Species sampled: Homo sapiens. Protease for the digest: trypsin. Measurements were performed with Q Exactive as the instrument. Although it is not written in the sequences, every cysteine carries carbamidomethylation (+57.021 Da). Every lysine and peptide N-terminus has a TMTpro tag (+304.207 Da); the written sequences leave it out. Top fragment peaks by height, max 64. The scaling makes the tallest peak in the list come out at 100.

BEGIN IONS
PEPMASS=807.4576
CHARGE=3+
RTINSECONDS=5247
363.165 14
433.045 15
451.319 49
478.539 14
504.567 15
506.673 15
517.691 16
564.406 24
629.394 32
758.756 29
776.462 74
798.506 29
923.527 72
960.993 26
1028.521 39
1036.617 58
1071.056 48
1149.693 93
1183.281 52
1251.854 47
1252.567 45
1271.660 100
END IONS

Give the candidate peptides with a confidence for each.
1. GPGLFFILPCTDSFIK, confident, 99%

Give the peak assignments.
y1+ = 451.32; y2+ = 564.41; b4+ = 629.39; b5+ = 776.46; y4+ = 798.51; b6+ = 923.53; b7+ = 1036.62; b8+ = 1149.69; y8+ = 1271.66

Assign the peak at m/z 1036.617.
The peak at m/z 1036.617 is b7+: the first 7 residues (GPGLFFI), charge 1+.

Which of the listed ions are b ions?
b4, b5, b6, b7 and b8.